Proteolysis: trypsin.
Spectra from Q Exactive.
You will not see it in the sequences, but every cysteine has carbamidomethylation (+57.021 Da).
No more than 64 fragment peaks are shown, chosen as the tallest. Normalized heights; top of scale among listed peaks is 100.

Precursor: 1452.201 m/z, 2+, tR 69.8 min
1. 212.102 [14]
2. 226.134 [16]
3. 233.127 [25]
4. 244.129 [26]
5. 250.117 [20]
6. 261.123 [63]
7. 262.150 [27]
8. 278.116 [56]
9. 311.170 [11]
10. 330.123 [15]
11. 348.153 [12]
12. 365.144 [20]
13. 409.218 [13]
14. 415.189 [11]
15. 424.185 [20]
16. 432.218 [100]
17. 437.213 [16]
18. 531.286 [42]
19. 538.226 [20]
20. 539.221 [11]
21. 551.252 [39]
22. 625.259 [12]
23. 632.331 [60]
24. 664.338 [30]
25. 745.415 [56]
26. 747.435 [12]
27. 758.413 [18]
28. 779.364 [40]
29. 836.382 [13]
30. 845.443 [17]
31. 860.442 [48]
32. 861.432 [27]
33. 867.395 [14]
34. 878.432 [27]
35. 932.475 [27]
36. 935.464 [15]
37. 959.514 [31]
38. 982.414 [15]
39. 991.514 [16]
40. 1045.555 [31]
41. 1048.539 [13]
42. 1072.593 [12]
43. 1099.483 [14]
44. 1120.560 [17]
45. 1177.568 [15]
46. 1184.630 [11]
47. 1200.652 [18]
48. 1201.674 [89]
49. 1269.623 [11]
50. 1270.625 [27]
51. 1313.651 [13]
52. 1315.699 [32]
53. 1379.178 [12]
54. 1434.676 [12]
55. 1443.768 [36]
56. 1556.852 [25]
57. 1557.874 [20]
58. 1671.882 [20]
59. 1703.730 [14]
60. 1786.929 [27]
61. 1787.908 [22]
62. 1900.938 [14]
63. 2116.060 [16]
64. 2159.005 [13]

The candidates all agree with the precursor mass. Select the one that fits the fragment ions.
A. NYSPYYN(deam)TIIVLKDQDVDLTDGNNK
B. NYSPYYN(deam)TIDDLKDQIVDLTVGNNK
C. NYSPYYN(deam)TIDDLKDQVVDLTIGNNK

Choose B, NYSPYYN(deam)TIDDLKDQIVDLTVGNNK. The number of matched b and y ions is 7 for A, 20 for B and 14 for C.

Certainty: very likely, 90%
Ions assigned:
ion	m/z
int(PY-CO)	233.127
y2-NH3	244.129
a2	250.117
int(PY)	261.123
b2	278.116
int(YSP)	348.153
b3	365.144
y4-NH3	415.189
int(PYY)	424.185
y4	432.218
y5	531.286
b5	625.259
y6	632.331
y7	745.415
y8	860.442
y9	959.514
y10	1072.593
b9-H2O	1099.483
y11	1200.652
y23^2	1313.651
y12	1315.699
y13	1443.768
y14	1556.852
y15	1671.882
b14	1703.730
y16	1786.929
y19	2116.060
b18	2159.005